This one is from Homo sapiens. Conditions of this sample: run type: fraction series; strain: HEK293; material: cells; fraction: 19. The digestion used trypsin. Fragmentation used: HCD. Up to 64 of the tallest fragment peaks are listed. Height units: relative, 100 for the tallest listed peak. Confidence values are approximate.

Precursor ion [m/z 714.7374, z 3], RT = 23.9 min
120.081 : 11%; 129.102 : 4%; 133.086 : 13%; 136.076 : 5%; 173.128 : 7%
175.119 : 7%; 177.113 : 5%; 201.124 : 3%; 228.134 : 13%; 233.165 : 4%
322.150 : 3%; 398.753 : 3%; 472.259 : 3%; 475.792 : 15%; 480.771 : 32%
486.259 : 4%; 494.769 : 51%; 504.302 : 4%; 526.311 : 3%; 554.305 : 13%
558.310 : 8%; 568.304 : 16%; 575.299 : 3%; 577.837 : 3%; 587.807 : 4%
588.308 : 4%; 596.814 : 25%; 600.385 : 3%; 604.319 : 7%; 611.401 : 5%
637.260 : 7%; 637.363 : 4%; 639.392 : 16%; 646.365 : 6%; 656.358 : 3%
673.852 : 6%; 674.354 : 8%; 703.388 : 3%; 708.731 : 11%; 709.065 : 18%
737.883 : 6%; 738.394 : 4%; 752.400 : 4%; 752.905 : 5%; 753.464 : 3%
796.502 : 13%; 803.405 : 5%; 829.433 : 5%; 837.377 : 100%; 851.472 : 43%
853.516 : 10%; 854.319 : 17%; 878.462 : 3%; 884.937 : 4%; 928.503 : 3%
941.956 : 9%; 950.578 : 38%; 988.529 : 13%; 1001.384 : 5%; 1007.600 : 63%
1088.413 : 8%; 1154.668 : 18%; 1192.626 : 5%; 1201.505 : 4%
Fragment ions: 120.081 = imm F, 175.119 = y1, 398.753 = y7^2, 475.792 = y9^2, 486.259 = b8-NH3^2, 494.769 = b8^2, 504.302 = y10^2, 526.311 = b4, 568.304 = b9^2, 577.837 = y11^2, 587.807 = b10-H2O^2, 588.308 = b10-H2O^2 isotope, 596.814 = b10^2, 600.385 = y5, 611.401 = a5, 639.392 = b5, 646.365 = y12^2, 673.852 = b12^2, 674.354 = b12^2 isotope, 708.731 = p-H2O^3, 709.065 = p-NH3^3, 752.400 = y14^2, 752.905 = y14^2 isotope, 796.502 = y7, 851.472 = b7, 853.516 = y8, 878.462 = b16^2, 928.503 = y17-NH3^2, 950.578 = y9, 988.529 = b8, 1007.600 = y10, 1154.668 = y11, 1192.626 = b10
Candidate sequences:
1. RIQQLPDHFGPGPVNVVLR: 0.99
Formula: C97H156N30O25
Calculated monoisotopic mass: 2141.1858 Da
Precursor error: +2.1 ppm
Explained intensity: 59%
From protein: Sex comb on midleg-like protein 2 (SCML2, Q9UQR0)
Position in protein: 375-393
Species: Homo sapiens
Precursor neutral mass: 2141.190 Da
Order not fixed by the main ion series: R1-Q4, P6-D7, P13-V14, N15-V16, V17-L18